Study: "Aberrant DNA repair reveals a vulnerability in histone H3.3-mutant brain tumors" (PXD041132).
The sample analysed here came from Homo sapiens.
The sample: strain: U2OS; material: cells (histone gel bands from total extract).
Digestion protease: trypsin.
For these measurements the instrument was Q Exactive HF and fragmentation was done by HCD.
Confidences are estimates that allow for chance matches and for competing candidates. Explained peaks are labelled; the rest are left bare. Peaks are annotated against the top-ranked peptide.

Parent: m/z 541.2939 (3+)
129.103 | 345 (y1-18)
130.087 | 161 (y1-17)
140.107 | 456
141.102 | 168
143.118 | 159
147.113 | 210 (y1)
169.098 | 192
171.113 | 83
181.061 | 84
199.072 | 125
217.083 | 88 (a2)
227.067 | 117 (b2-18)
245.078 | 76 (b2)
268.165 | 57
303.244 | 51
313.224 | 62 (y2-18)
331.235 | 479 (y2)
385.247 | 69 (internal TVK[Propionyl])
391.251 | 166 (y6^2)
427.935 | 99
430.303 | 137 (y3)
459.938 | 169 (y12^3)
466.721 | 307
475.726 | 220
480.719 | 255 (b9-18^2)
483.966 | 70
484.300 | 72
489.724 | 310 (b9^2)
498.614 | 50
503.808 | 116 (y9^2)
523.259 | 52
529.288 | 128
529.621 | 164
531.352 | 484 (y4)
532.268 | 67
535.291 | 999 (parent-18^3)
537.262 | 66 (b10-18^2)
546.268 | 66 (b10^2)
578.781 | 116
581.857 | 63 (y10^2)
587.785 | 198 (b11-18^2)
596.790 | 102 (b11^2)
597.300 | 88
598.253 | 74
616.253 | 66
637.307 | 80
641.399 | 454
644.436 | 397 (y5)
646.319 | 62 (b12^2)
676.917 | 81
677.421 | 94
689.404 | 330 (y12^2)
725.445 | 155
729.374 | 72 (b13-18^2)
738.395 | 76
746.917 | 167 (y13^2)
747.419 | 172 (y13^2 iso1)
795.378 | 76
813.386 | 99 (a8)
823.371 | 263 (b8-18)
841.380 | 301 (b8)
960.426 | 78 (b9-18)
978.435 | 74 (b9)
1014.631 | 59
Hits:
  EDSQRPGAHLTVK[Propionyl]K: 90%
PTMs: propionylation on K13; Chemical formula: C69H116N22O23; Monoisotopic mass: 1620.8584 Da; Backbone bonds with an ion: 10 of 13; Order taken from the database: S3-Q4, P6-A8